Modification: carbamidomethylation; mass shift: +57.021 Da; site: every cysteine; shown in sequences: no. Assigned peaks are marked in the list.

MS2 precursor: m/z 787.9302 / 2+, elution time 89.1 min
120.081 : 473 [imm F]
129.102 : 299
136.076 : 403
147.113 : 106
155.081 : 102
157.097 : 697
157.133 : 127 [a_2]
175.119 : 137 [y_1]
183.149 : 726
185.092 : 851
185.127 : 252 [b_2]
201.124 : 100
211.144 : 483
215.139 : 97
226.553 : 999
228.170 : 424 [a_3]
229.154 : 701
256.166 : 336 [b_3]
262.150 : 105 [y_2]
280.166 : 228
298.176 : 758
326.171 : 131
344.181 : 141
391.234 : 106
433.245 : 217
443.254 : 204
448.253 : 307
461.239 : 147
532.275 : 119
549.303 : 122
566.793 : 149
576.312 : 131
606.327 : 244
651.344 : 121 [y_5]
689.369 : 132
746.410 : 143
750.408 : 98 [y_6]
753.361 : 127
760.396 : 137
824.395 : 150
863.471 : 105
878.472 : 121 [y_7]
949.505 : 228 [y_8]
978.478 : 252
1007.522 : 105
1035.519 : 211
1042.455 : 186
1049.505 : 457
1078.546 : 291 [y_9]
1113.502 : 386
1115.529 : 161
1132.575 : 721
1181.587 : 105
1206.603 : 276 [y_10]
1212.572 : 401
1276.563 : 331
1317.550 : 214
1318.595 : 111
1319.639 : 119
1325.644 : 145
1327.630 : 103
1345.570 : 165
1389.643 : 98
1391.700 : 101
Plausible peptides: {"LAALQEAQVIFESR": 0.99}
Modifications: none
Chemical formula: C70H115N19O22
Calculated monoisotopic mass: 1573.8464 Da
Precursor error: -0.4 ppm
Intensity explained: 18%
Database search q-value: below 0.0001
Protein: S-layer protein (Ferpe_1923, H9UEM9)
Taxon: Fervidobacterium pennivorans
Precursor neutral mass: 1573.846 Da
Specificity: one end was not made by the enzyme
Residues the ladder does not order: L1-A2, I10-E12

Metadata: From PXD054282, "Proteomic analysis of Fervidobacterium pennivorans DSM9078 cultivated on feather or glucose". This sample is of Fervidobacterium pennivorans DSM 9078 origin. Recorded for this sample: strain: DSM 9078; genome: CP003260. Protein digestion was performed with trypsin. MS instrument: Orbitrap Exploris 480.